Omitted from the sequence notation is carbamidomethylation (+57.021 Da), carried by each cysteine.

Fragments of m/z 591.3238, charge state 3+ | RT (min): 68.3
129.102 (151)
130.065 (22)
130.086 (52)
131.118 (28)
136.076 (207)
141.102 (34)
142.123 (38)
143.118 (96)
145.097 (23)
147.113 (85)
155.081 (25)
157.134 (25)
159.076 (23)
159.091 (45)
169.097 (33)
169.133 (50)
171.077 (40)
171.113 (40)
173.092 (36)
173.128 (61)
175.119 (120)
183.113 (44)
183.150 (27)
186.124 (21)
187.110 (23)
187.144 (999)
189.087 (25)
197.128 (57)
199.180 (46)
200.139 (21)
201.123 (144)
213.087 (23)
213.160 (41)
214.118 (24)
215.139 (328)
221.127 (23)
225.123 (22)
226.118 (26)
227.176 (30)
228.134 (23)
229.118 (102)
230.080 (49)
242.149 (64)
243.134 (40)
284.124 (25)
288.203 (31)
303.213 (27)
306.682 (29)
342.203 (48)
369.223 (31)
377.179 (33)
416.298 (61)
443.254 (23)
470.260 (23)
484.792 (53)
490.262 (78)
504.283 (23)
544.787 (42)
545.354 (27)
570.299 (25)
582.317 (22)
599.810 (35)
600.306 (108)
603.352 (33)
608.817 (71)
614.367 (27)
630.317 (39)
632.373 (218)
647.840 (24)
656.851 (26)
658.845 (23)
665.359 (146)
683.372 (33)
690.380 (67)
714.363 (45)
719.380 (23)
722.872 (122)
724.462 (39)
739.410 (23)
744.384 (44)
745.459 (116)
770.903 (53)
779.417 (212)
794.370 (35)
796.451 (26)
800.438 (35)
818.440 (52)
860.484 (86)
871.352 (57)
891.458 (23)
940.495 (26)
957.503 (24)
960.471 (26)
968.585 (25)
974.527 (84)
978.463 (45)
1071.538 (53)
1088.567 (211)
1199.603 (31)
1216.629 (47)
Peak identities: 187.144 is a2, 215.139 is b2, 632.373 is y5, 779.417 is y13++, 1088.567 is y9, 129.102 is y1-H2O, 665.359 is y11++, 201.123 is internal IS, 722.872 is y12++, 745.459 is y6, 600.306 is y10-NH3++, 229.118 is internal LD, 860.484 is y7, 147.113 is y1, 974.527 is y8, 608.817 is y10++, 242.149 is internal LQ, 416.298 is y3, 173.128 is internal IS-CO, 197.128 is b2-H2O, 770.903 is y13-NH3++, 1071.538 is y9-NH3, 130.086 is y1-NH3, 342.203 is internal LLD, 1216.629 is y10, 199.180 is internal LL-CO, 714.363 is y12-NH3++, 183.113 is internal IS-H2O, 544.787 is y9++, 243.134 is internal EL, 599.810 is y10-H2O++, 1199.603 is y10-NH3, 227.176 is internal LL, 303.213 is y2, 614.367 is y5-H2O, 656.851 is y11-NH3++, 957.503 is y8-NH3, 443.254 is b4, 470.260 is internal LDLQ, 225.123 is internal EL-H2O, 200.139 is y3-NH3++
First choice: TLLDLQNNDISELRK (0.99)
Elemental formula: C75H130N22O27
Precursor mass error: +1.1 ppm
Intensity explained: 65%
Organism: Homo sapiens
Neutral mass: 1770.950 Da
Order not shown by the fragments: T1-L2, S11-E12

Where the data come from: The material is from Homo sapiens. Sample details: material: lung tissue; clinical group: adjacent non-malignant lung tissue; method: nanoLC-MS/MS, Q Exactive Plus, data-dependent, label-free. Fragmentation used: HCD.